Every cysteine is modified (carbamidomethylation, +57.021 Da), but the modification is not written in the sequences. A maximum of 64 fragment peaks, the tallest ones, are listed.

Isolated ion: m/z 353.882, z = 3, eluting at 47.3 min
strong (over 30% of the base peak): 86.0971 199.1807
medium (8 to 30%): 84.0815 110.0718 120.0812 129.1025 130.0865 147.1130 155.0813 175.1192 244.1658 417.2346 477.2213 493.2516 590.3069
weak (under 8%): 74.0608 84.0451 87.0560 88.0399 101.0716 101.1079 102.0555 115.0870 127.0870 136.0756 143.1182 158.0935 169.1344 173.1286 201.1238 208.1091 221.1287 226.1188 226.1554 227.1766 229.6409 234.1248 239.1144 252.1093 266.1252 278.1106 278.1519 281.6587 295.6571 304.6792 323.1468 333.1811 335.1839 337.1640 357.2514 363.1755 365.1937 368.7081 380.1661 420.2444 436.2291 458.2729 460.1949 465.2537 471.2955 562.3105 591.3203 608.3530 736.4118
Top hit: IIPGAHNLPK (prob. 99%)
Calculated mass: 1058.6237 Da; Intensity explained: 73%; Backbone bonds with an ion: 7 of 9; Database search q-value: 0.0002; Source protein: Rhodanese domain-containing protein (dhs-30, Q65ZI3); Location: 33-42; Residues the ladder does not order: G4-A5
Peak assignments:
74.0608: y1^2
84.0815: imm. K-NH3
86.0971: imm. L/I
87.0560: imm. N
101.1079: imm. K
110.0718: imm. H
127.0870: internal PG-CO
129.1025: y1-H2O
130.0865: y1-NH3
147.1130: y1
155.0813: internal PG
199.1807: a2
226.1188: internal PGA
226.1554: y2-H2O
227.1766: b2
244.1658: y2
252.1093: internal HN
266.1252: internal GAH
304.6792: y5^2
323.1468: internal AHN
357.2514: y3
363.1755: internal PGAH
365.1937: internal HNL
368.7081: y7^2
380.1661: internal GAHN
417.2346: y8^2
436.2291: internal AHNL
471.2955: y4
477.2213: internal PGAHN
590.3069: internal PGAHNL
591.3203: y5-NH3
608.3530: y5
736.4118: y7

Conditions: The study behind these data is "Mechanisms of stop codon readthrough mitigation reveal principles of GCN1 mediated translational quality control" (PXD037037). Organisms in this study: Caenorhabditis elegans and Homo sapiens. Cleavage enzyme: trypsin. MS instrument: Q Exactive HF | fragmentation: HCD.